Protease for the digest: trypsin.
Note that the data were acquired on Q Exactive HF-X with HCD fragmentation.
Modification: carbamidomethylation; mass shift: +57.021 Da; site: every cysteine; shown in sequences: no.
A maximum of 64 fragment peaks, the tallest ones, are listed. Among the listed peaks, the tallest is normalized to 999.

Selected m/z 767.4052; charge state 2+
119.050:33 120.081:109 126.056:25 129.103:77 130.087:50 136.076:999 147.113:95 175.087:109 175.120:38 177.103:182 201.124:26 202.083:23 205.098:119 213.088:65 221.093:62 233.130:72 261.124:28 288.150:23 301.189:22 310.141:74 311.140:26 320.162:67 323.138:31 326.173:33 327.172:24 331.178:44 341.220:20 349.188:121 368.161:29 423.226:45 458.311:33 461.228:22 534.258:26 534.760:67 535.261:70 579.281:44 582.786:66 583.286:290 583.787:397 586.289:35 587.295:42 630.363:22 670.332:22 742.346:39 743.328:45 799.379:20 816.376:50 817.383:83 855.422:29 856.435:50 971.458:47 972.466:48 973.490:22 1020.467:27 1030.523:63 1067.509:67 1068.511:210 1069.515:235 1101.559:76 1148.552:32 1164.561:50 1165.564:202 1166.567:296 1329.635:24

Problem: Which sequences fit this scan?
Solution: YGVIAGDDIGDGLIR
Estimated confidence: 99%

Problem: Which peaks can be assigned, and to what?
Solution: {"imm. Y": 136.076, "y1": 175.120, "b2": 221.093, "b3": 320.162, "internal GVIA": 341.220, "y4": 458.311, "y6": 630.363, "y10": 1030.523, "y11": 1101.559}

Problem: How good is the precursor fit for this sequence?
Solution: The computed m/z is 767.3990; the error is therefore +8.1 ppm.

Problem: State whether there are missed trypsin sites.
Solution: No missed cleavages.